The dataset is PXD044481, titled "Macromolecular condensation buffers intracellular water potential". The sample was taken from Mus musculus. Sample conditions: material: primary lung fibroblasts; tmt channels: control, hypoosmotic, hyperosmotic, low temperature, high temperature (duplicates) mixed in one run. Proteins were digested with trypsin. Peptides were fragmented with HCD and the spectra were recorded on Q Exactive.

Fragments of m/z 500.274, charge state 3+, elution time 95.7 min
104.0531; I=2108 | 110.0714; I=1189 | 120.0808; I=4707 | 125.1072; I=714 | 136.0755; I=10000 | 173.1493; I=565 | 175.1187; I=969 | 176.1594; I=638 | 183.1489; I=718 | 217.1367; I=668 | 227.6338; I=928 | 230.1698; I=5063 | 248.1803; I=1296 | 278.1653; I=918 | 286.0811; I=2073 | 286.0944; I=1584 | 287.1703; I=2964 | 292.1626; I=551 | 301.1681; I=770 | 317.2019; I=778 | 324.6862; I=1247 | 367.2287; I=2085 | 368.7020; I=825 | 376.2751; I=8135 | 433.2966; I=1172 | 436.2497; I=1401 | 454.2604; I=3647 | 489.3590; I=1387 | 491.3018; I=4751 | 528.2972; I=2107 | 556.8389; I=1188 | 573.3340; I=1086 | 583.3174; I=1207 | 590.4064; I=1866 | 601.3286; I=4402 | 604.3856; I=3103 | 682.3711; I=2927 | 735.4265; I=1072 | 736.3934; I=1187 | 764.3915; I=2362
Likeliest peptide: (+229.16)-HSFYMLDK(+229.16), probability 99%
Calculated monoisotopic mass: 1497.8056 Da
Matched intensity: 69%
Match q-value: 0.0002
Protein: Integrin alpha-1 (Itga1, Q3V3R4)
Protein positions: 758-765
Taxon: Mus musculus
Peak annotations: 376.2751 = y1+, 491.3018 = y2+, 604.3856 = y3+, 735.4265 = y4+, 367.2287 = b1+, 454.2604 = b2+, 227.6338 = b2++, 601.3286 = b3+, 301.1681 = b3++, 764.3915 = b4+, 436.2497 = b2-H2O+, 583.3174 = b3-H2O+, 292.1626 = b3-H2O++, 573.3340 = a3+, 736.3934 = a4+, 104.0531 = Imm-M, 110.0714 = Imm-H, 120.0808 = Imm-F, 136.0755 = Imm-Y, 230.1698 = tag ion